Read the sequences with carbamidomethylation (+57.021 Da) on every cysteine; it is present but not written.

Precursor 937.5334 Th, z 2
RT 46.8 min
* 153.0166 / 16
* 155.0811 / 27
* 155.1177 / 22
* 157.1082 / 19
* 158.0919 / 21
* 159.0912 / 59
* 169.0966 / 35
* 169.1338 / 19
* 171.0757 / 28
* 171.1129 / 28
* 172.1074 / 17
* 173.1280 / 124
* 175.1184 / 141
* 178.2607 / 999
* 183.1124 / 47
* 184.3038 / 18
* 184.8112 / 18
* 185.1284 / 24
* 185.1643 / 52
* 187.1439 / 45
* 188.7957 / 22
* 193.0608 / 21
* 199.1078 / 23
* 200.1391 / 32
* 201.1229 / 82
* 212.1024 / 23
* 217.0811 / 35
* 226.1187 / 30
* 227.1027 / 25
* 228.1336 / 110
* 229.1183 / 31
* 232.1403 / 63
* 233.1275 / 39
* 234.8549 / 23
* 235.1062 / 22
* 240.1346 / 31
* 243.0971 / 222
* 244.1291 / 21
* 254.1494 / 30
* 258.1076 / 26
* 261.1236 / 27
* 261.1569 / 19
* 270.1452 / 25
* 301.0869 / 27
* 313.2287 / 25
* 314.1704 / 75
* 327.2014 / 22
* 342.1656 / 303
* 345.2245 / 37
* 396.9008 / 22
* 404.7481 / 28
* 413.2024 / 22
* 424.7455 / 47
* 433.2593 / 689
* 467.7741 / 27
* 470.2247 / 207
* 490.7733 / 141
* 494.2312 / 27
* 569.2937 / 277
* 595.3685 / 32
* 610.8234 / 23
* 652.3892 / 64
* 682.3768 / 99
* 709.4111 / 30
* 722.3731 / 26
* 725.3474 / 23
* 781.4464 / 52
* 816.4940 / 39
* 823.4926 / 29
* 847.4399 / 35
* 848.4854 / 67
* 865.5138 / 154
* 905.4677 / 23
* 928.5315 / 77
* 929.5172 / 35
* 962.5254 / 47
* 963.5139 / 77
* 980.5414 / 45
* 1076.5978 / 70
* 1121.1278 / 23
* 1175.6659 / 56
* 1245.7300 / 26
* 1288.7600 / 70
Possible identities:
1) [+42.0106]-AEVQVLVLDGRGHLLGR	very high, 99%
Formula: C82H140N26O24; Precursor mass error: -0.6 ppm; Share of listed intensity explained: 59%; Bond coverage: 13 of 16; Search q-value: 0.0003; Source protein: Large ribosomal subunit protein uL13 (RPL13A, P40429); Position in protein: 2-18; Precursor neutral mass: 1873.052 Da
Peak labels: y8 2+ (433.26); b3 (342.17); b5 (569.29); b2 (243.10); b4 (470.22); y8 (865.51); y9 2+ (490.77); y1 (175.12); internal-VQ (228.13); b6 (682.38); internal-EV-CO (201.12); y9-NH3 (963.51); parent-H2O 2+ (928.53); a3 (314.17); y12-NH3 (1288.76); y10-NH3 (1076.60); y8-NH3 (848.49); y6 (652.39); y2 (232.14); y11-NH3 (1175.67); b7 (781.45); y8-NH3 2+ (424.75); y9-H2O (962.53); y9 (980.54); y15 2+ (816.49); y3 (345.22); y5 (595.37); internal-VQ-CO (200.14); internal-EV (229.12); internal-LG (171.11); internal-VQV (327.20); y1-NH3 (158.09); y1-H2O (157.11)

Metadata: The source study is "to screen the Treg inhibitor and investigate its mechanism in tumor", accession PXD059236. Organism of origin: Homo sapiens. Sample conditions: strain: HEK293T expressing RUNX1-Clu-Myc; genotype: overexpression of RUNX1-Clu-Myc; treatment: MG132 then Lanatoside C; dose: MG132 5 µM; time: MG132 1 h, then Lanatoside C 6 h. enzyme=trypsin. Instrument = Orbitrap Fusion Lumos; fragmentation = HCD.